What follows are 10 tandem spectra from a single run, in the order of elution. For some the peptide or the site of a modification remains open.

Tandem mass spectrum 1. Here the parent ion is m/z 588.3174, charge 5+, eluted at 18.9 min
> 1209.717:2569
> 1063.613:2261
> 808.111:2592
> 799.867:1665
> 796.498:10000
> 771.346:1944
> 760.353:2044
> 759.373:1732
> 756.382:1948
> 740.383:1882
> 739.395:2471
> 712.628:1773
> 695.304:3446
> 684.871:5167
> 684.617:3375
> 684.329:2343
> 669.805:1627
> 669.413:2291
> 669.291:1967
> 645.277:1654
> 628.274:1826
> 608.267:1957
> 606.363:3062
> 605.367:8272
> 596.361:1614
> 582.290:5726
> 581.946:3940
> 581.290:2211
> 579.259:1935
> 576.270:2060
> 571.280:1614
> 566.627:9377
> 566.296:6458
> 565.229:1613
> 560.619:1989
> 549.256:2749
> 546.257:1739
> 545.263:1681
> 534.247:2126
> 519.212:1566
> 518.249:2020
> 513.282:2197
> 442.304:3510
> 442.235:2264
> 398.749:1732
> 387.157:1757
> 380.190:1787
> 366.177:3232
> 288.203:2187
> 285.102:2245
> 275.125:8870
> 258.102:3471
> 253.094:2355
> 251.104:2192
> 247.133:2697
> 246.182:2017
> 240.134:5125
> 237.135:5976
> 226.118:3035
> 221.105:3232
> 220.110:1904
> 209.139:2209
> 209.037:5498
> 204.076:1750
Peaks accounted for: 246.182 y2 +VK; 442.304 y4 +PV; 796.498 y7 +PEK; 398.749 y7++; 1209.717 y11; 605.367 y11++; 669.413 y12++ +K; 387.157 b4; 799.867 b15++; 576.270 b16+++ +K; 596.361 y11-H2O++; 534.247 b10-H2O++; 669.805 b13-H2O++
Peptide call: AEGEKPTDKEAEANQKPSTKPEKPVVK via the M+2 peak [60%]; else none of these [40%]
Precursor neutral mass: 2936.551 Da (M+2 peak)

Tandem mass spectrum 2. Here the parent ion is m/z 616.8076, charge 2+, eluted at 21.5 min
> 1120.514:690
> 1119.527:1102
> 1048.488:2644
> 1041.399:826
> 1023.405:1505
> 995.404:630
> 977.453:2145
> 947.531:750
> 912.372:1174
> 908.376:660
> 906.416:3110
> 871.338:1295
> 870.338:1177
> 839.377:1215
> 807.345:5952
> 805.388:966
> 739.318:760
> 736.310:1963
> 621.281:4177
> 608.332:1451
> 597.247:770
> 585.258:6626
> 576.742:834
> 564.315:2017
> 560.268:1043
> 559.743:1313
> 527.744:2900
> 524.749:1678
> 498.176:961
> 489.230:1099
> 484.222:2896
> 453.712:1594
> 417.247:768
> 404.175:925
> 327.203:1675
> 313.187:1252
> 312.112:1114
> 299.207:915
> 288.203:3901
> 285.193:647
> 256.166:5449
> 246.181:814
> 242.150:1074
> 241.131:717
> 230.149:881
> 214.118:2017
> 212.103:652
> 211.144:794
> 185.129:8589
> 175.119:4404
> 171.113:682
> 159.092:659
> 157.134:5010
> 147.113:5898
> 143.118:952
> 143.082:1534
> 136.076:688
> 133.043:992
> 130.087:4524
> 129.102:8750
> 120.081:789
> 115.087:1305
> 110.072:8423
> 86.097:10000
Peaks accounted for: 147.113 y1 +K; 484.222 y3 +C(pam)Y; 621.281 y4 +H; 736.310 y5 +D; 807.345 y6 +A; 404.175 y6++; 906.416 y7 +V; 453.712 y7++; 977.453 y8 +A; 489.230 y8++; 1048.488 y9 +A; 524.749 y9++; 1119.527 y10 +A; 560.268 y10++; 185.129 b2 +IA; 256.166 b3 +A; 327.203 b4 +A; 129.102 y1-H2O; 130.087 y1-NH3; 157.134 a2; 299.207 a4; 115.087 int. AA-CO; 143.082 int. AA; 143.118 int. AV-CO; 171.113 int. AV; 214.118 int. AAA; 242.150 int. AAV; 312.112 int. HC(pam); 313.187 int. AAAV; 498.176 int. ADHC(pam); 86.097 imm(L/I); 110.072 imm(H); 136.076 imm(Y)
Peptide call: IAAAVADHC(pam)YK [75%]; else none of these [25%]
Precursor neutral mass: 1231.601 Da

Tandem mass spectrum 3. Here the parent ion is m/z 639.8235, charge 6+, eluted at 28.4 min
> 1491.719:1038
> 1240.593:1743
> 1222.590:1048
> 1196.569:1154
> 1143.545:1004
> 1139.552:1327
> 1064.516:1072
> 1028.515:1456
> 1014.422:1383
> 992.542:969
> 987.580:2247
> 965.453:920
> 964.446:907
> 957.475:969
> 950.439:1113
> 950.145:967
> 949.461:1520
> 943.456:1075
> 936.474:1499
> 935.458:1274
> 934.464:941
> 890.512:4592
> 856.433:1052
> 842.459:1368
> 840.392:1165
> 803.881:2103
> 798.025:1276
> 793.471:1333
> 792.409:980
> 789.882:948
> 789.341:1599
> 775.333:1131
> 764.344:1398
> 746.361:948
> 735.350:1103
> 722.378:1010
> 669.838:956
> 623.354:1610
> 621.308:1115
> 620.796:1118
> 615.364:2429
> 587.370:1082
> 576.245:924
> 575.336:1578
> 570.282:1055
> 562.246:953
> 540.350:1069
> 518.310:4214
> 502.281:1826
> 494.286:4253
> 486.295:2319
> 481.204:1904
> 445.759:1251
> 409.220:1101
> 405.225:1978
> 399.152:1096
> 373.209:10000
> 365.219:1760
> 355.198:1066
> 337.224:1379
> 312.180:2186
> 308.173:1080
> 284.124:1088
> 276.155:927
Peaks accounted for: 276.155 y2 +EK; 373.209 y3 +P; 486.295 y4 +I; 623.354 y5 +H; 312.180 y5++; 793.471 y7 +GI; 890.512 y8 +P; 445.759 y8++; 987.580 y9 +P; 494.286 y9++; 936.474 b8; 735.350 b12++; 803.881 b13++ +H; 949.461 b25+++; 355.198 y3-H2O; 575.336 b5-H2O; 284.124 int. PDA; 308.173 int. GIH; 365.219 int. PPVA; 399.152 int. PDAD; 405.225 int. PGIH; 481.204 int. HVED; 502.281 int. PPGIH; 518.310 int. PGIHI; 615.364 int. PPGIHI
Peptide call: DLVKHVEDHC(cam)HVHPDADGYRPPVATPPGIHIPEK via the M+1 peak [90%]
Precursor neutral mass: 3832.897 Da (M+1 peak)

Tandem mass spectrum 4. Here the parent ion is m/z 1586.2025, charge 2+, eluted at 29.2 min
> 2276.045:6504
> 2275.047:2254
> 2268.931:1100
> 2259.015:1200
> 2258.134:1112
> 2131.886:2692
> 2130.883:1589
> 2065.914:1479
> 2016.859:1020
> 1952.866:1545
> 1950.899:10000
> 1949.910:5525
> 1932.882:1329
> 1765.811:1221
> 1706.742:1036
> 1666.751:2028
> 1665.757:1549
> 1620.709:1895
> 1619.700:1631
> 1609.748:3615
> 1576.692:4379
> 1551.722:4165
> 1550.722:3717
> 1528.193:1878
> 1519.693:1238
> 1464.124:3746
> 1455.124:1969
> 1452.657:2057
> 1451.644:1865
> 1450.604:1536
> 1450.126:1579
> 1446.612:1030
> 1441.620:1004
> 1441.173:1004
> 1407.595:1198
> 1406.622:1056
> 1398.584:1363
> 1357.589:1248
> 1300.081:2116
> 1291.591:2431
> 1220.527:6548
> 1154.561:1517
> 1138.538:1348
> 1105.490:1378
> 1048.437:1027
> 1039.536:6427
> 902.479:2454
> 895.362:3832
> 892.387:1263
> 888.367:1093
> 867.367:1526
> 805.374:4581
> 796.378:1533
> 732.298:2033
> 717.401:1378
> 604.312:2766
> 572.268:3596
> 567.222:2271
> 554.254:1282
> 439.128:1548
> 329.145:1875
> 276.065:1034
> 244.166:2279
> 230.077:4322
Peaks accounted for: 244.166 y2 +PK; 604.312 y5 +C(cam)SL; 717.401 y6 +I; 902.479 y8 +GQ; 1039.536 y9 +H; 1154.561 y10 +D; 1451.644 y12 +C(cam)H; 1550.722 y13 +V; 1665.757 y14 +D; 1950.899 y17 +GQ(deam)V; 2065.914 y18 +D; 2276.045 y20 +PL; 1138.538 y20++; 1300.081 y22++ +C(cam)Y; 1357.589 y23++ +D; 1528.193 y26++ +NVK; 230.077 b2 +DN; 329.145 b3 +V; 572.268 b5 +KD; 732.298 b6 +C(cam); 895.362 b7 +Y; 1105.490 b9 +PL; 1220.527 b10 +D; 2016.859 b17; 2131.886 b18 +D; 2268.931 b19 +H; 1407.595 b24++; 1464.124 b25++ +L; 1932.882 y17-H2O; 2259.015 y20-NH3; 1519.693 y26-NH3++; 554.254 b5-H2O; 1398.584 b24-H2O++; 1455.124 b25-H2O++; 867.367 a7; 1576.692 prec-H2O++; 276.065 int. DC(cam); 439.128 int. DC(cam)Y; 567.222 int. KDC(cam)Y; 1452.657 y12 isotope; 1551.722 y13 isotope; 1666.751 y14 isotope
Peptide call: DNVKDC(cam)YPLDGQ(deam)VDVC(cam)HDHGQIC(cam)SLPK via the M+1 peak [90%]
Precursor neutral mass: 3170.390 Da (M+1 peak)

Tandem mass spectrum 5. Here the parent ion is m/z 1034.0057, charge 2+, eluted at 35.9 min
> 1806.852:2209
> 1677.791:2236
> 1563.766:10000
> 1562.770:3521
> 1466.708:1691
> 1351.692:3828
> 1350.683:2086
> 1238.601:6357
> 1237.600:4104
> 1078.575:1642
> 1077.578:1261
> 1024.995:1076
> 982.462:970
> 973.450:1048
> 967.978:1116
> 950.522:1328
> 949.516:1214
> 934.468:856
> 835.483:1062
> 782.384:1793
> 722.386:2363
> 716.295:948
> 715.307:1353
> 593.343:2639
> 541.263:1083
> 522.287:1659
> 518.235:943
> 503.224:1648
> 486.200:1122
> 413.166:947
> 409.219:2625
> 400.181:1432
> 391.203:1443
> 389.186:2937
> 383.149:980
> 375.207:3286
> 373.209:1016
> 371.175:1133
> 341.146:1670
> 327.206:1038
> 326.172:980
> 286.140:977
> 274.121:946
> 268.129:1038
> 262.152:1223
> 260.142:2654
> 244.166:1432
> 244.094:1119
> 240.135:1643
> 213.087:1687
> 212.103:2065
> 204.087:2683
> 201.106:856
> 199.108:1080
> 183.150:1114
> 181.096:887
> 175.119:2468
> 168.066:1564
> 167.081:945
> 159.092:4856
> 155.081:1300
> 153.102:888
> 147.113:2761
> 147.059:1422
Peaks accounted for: 175.119 y1 +R; 262.152 y2 +S; 409.219 y3 +F; 593.343 y5 +AL; 722.386 y6 +E; 835.483 y7 +L; 949.516 y8 +N; 1077.578 y9 +Q; 1237.600 y10 +C(cam); 1350.683 y11 +I; 1562.770 y13 +PD; 1677.791 y14 +N(deam); 1806.852 y15 +E; 967.978 y16++ +K; 260.142 b2 +MK; 389.186 b3 +E; 716.295 b6 +N(deam)PD; 391.203 y3-H2O; 371.175 b3-H2O; 486.200 b4-H2O; 1024.995 prec-NH3++; 326.172 int. PDI; 950.522 y8 isotope; 1078.575 y9 isotope; 1238.601 y10 isotope; 1351.692 y11 isotope; 1563.766 y13 isotope
Peptide call: MKEN(deam)PDIC(cam)QNLEALFSR via the M+1 peak [45%]; else MKENPDIC(cam)QNLEALFSR via the M+2 peak [35%]; else MKENPDIC(cam)Q(deam)NLEALFSR via the M+1 peak [5%]
Either deamidation, or the instrument picked a heavier isotope.
Precursor neutral mass: 2065.997 Da (M+1 peak)

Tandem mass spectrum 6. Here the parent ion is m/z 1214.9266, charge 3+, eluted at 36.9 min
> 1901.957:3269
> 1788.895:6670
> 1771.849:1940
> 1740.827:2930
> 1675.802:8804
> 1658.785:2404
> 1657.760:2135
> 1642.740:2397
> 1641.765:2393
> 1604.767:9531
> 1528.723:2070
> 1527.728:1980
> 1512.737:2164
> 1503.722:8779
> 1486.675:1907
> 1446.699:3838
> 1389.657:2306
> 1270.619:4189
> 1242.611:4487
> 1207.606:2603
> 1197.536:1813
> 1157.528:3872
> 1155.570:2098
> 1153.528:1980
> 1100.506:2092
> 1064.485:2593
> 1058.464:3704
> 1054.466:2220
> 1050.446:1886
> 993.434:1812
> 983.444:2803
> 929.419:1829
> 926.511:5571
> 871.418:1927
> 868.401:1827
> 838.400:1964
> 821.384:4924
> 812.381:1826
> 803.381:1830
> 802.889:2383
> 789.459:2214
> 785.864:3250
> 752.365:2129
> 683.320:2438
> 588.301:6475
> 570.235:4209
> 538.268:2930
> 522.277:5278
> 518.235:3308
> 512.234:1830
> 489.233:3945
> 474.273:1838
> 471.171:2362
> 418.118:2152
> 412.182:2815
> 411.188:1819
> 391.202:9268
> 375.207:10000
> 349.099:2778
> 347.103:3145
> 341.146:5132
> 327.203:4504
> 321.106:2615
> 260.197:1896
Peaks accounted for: 260.197 y2 +LK; 789.459 y7; 926.511 y8 +H; 1155.570 y10 +ND; 1242.611 y11 +S; 1389.657 y12 +F; 1446.699 y13 +G; 1503.722 y14 +G; 752.365 y14++; 1604.767 y15 +T; 802.889 y15++; 1675.802 y16 +A; 838.400 y16++; 1788.895 y17 +L; 1901.957 y18 +I; 1527.728 y29++; 1771.849 y34++; 588.301 b6; 929.419 b9 +PDE; 1058.464 b10 +E; 1157.528 b11 +V; 1270.619 b12 +I; 785.864 b15++ +NAD; 1641.765 b16 +A; 821.384 b16++; 1740.827 b17 +V; 1486.675 y14-NH3; 1658.785 y16-NH3; 812.381 b16-H2O++; 327.203 int. VIN; 471.171 int. PDEE; 683.320 int. PDEEVI
Peptide call: VKSDSAPDEEVINADAVILATGGFSNDHTNNSLLK via the M+1 peak [90%]
Precursor neutral mass: 3641.758 Da (M+1 peak)

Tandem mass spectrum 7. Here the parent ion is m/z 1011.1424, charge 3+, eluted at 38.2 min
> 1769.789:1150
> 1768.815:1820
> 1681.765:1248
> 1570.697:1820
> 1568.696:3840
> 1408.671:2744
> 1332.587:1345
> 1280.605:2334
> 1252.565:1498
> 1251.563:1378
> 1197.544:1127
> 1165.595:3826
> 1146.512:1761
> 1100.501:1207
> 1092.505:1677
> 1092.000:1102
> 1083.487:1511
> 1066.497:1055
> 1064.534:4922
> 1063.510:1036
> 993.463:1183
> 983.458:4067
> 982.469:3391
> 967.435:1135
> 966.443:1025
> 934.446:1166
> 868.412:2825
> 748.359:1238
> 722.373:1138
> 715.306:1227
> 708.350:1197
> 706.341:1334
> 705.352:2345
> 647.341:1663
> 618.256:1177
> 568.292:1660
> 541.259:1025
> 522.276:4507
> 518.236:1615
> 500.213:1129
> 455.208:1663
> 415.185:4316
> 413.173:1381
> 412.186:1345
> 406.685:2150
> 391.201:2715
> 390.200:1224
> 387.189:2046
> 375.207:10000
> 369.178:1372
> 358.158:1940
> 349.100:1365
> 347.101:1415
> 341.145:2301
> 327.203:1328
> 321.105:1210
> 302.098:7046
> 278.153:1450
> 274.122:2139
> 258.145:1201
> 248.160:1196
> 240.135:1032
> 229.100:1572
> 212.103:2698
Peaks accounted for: 568.292 y4; 705.352 y5 +H; 868.412 y6 +Y; 1064.534 y8 +PV; 1165.595 y9 +T; 1280.605 y10 +D; 1408.671 y12 +GA; 1568.696 y13 +C(cam); 1681.765 y14 +I; 1768.815 y15 +S; 1092.000 y19++; 1251.563 y22++ +GYV; 302.098 b3 +N(deam)GE; 415.185 b4 +I; 748.359 b7 +IGY; 1083.487 y19-NH3++; 387.189 a4; 240.135 int. VAS-H2O; 258.145 int. VAS; 1092.505 y19++ isotope
Peptide call: N(deam)GEIIGYVASQQSIC(cam)GADTPVYHYVMR via the M+2 peak [90%]
Precursor neutral mass: 3030.405 Da (M+2 peak)

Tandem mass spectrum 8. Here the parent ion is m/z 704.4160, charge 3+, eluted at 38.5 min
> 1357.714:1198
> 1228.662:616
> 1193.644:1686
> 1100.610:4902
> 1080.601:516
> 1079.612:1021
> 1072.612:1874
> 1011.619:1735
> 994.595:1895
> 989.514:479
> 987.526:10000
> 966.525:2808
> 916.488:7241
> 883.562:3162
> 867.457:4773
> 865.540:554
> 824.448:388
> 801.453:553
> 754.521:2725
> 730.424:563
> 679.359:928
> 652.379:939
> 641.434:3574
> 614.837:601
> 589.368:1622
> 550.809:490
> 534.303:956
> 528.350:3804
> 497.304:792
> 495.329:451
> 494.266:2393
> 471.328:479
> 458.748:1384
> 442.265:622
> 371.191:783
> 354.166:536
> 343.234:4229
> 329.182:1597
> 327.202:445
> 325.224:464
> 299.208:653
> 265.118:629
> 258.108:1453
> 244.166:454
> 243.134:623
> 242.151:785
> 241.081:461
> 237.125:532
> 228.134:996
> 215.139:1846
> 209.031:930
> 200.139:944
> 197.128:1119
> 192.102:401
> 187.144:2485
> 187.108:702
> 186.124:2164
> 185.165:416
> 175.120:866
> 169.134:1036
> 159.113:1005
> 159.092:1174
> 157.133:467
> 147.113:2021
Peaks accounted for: 147.113 y1 +K; 343.234 y3 +PV; 471.328 y4 +K; 528.350 y5 +G; 641.434 y6 +L; 754.521 y7 +L; 883.562 y8 +Q(deam); 1011.619 y9 +Q; 265.118 b2 +YT; 534.303 b4 +LR; 730.424 b6 +PV; 916.488 b8 +AD; 458.748 b8++; 987.526 b9 +A; 494.266 b9++; 1100.610 b10 +L; 550.809 b10++; 1228.662 b11 +Q; 614.837 b11++; 1357.714 b12 +Q(deam); 679.359 b12++; 325.224 y3-H2O; 994.595 y9-NH3; 237.125 a2; 1072.612 a10; 169.134 int. PV-CO; 186.124 int. GK; 187.144 int. TL-CO; 197.128 int. PV; 215.139 int. TL; 242.151 int. LQ; 243.134 int. Q(deam)L; 258.108 int. QQ(deam); 299.208 int. LGK; 371.191 int. LQQ(deam)
Peptide call: YTLRPVADALQQ(deam)LLGKPVK [99%]
Precursor neutral mass: 2110.226 Da

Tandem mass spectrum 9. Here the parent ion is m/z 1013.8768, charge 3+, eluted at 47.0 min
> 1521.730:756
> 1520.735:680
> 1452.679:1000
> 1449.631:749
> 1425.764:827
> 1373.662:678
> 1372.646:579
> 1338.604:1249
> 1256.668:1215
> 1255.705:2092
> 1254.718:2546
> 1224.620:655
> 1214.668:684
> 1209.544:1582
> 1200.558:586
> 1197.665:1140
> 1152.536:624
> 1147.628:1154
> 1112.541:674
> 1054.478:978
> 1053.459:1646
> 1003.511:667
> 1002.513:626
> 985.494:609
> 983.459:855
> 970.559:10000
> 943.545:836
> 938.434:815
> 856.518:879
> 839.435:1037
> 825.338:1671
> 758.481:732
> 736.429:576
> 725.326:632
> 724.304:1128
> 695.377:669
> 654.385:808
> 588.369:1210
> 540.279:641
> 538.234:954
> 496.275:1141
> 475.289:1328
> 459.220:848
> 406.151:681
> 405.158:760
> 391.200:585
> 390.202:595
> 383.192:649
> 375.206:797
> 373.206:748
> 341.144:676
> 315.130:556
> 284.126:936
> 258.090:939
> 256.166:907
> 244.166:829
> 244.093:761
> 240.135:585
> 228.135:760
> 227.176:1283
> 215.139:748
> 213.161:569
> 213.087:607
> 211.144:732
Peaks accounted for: 475.289 y4; 588.369 y5 +L; 758.481 y7 +AV; 970.559 y9 +PD; 1254.718 y12 +GNI; 227.176 b2 +LI; 654.385 b6; 736.429 b7-NH3; 1224.620 b12-H2O; 228.135 int. GIG; 284.126 int. PDA; 315.130 int. AEN; 383.192 int. PDAV; 496.275 int. PDAVL
Peptide call: LIAENLVEDGSTLQMGIGNIPDAVLSQLK via the M+1 peak [85%]; else none of these [15%]
Precursor neutral mass: 3038.609 Da (M+1 peak)

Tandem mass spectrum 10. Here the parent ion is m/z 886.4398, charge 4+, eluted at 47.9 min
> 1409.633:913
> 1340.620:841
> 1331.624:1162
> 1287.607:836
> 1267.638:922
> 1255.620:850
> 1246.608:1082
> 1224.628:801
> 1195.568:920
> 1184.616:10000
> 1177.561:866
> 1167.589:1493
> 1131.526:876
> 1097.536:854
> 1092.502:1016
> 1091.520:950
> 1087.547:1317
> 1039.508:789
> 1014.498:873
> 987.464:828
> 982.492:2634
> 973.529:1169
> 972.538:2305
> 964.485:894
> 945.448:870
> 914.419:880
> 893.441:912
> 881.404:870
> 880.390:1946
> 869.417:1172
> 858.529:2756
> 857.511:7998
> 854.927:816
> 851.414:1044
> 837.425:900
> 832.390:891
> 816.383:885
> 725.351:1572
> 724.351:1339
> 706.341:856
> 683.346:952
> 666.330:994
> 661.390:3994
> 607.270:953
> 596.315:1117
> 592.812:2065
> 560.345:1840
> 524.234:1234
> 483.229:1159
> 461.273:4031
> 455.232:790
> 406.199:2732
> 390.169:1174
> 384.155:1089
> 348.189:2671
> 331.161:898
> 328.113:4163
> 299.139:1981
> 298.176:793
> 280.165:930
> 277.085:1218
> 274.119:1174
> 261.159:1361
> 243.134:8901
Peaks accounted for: 348.189 y3 +NSK; 461.273 y4 +I; 560.345 y5 +V; 661.390 y6 +T; 857.511 y8 +PV; 972.538 y9 +D; 1184.616 y11 +PD; 592.812 y11++; 666.330 y12++ +M(ox); 243.134 b2 +IE; 406.199 b3 +Y; 725.351 b6 +YGV; 331.161 y3-NH3; 1167.589 y11-NH3; 261.159 int. FI; 274.119 int. SW; 277.085 int. EM(ox); 280.165 int. PVT-H2O; 298.176 int. PVT; 328.113 int. PDD; 384.155 int. YYG; 390.169 int. LEM(ox); 483.229 int. YYGV; 524.234 int. PDDPV
Peptide call: IEYYGVFDPHTFISWLLEM(ox)PDDPVTVINSK via the M+1 peak [90%]
Precursor neutral mass: 3541.730 Da (M+1 peak)

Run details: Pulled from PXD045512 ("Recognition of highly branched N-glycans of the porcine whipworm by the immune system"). Organism(s): Trichuris suis. Proteolytic enzyme: trypsin. For these measurements the instrument was Q Exactive.